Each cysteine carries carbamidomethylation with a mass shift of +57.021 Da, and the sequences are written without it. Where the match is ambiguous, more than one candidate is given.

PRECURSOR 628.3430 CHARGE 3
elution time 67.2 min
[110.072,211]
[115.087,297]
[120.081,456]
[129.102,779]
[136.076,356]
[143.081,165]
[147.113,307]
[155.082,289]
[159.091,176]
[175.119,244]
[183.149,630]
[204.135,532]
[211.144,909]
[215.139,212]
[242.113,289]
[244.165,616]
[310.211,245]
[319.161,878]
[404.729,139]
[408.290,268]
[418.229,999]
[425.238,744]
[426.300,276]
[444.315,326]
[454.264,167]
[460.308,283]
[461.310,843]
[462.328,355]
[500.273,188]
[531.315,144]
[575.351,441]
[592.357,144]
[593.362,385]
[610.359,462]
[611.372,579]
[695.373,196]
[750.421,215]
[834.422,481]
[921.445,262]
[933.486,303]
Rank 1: AAPGSPLDKLVSSTSDLPK (prob. 90%)
Precursor mass error: +1.3 ppm; Intensity explained: 21%; Backbone bonds with an ion: 6 of 18; From protein: Hydroxymethylglutaryl-CoA synthase, mitochondrial (HMGCS2, P54868); Position in protein: 429-447; Taxon: Homo sapiens; Residues the ladder does not order: P3-S5, P6-L10, S12-L17
Identified fragments: y1-H2O = 129.102 | y2 = 244.165 | y8 = 834.422 | y1 = 147.113 | y9 = 933.486 | a2 = 115.087 | y14++ = 750.421 | y4-H2O = 454.264 | b2 = 143.081

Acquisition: Sample origin: Homo sapiens. Recorded for this sample: material: liver tissue; method: LC-MS/MS, Q Exactive HF. Ion dissociation was performed by HCD.